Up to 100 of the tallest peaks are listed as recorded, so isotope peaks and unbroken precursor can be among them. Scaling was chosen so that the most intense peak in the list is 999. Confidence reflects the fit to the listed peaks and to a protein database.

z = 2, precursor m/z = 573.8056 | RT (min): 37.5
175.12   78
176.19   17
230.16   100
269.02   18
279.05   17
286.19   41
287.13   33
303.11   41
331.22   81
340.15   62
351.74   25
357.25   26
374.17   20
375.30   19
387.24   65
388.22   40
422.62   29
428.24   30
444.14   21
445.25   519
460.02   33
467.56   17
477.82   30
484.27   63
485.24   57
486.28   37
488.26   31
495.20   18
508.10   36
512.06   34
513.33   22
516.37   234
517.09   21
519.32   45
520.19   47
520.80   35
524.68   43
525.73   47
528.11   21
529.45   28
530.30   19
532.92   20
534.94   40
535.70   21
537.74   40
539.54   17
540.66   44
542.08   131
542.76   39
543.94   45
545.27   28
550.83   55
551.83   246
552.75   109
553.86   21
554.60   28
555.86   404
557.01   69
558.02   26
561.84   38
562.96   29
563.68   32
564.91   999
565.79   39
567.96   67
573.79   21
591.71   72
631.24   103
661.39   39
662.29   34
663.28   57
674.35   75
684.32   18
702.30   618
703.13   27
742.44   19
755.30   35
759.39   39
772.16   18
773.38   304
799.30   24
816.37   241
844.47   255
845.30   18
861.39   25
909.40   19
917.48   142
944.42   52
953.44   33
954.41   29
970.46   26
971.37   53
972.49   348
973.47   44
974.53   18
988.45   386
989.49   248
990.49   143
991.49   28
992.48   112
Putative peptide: [TMT6plex]-TGQGEAAQR (99%)
Modified residues: a TMT 6/10/11-plex tag on the N-terminus
Formula: C43[13C]4H80N15[15N]O17
Monoisotopic mass: 1145.5992 Da
Bonds covered: 7 of 8
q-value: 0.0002
Taxon: Rattus norvegicus
Cleavage: one end was not made by the enzyme
Order taken from the database: G4-E5
Annotated peaks: 175.12 (y1), 286.19 (y2-NH3), 331.22 (b1), 374.17 (y3), 428.24 (y4-NH3), 445.25 (y4), 488.26 (a3), 516.37 (b3), 564.91 (precursor-H2O++), 631.24 (y6), 684.32 (b5-H2O), 702.30 (b5), 703.13 (b5 13C), 755.30 (b6-H2O), 759.39 (y7), 773.38 (b6), 816.37 (y8), 844.47 (b7), 845.30 (b7 13C), 972.49 (b8), 973.47 (b8 13C)

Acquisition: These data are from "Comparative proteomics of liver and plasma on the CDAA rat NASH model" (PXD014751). The sample is from Rattus norvegicus. The digest was prepared with trypsin. The fragmentation method was CID, and the measurements were made on Orbitrap Fusion Lumos. Expect fragment mass errors of up to 0.5 m/z.